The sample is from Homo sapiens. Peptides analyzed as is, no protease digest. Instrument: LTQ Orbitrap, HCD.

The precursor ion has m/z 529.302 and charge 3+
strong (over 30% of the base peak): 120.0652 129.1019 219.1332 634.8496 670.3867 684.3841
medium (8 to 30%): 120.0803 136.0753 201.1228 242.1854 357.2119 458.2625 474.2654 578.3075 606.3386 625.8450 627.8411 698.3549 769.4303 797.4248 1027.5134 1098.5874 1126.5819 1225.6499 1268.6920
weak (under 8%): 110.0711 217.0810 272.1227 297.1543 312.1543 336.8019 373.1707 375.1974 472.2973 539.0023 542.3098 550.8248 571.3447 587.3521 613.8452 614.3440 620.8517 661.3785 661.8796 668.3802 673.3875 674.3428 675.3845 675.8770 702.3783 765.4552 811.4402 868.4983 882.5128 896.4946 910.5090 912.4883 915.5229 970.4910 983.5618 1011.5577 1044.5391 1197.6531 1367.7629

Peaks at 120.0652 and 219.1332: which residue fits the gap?
The gap comes to 99.0680. The residue that fits is valine (V), residue mass 99.0684.

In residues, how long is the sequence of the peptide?
It has 15 residues.

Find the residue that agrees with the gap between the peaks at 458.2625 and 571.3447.
A difference of 113.0822 is observed; it matches leucine or isoleucine (L/I), residue mass 113.0841.

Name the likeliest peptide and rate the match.
1. LKDTLTSRPAQGVVT, 0.99

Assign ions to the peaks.
y1 (120.0652), y2-H2O (201.1228), int(DT) (217.0810), y2 (219.1332), b2 (242.1854), int(PAQ) (297.1543), b3 (357.2119), b4 (458.2625), b10(2+) (542.3098), b5 (571.3447), b11(2+) (606.3386), b12-H2O(2+) (625.8450), b12(2+) (634.8496), b13-H2O(2+) (675.3845), b13-NH3(2+) (675.8770), b13(2+) (684.3841), y9-H2O (896.4946), b8 (915.5229), b12 (1268.6920), b13 (1367.7629)

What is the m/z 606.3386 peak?
m/z 606.3386, ion b11(2+), the first 11 residues (LKDTLTSRPAQ), charge 2+.

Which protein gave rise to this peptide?
Fibronectin (FN1, P02751), residues 1886 to 1900.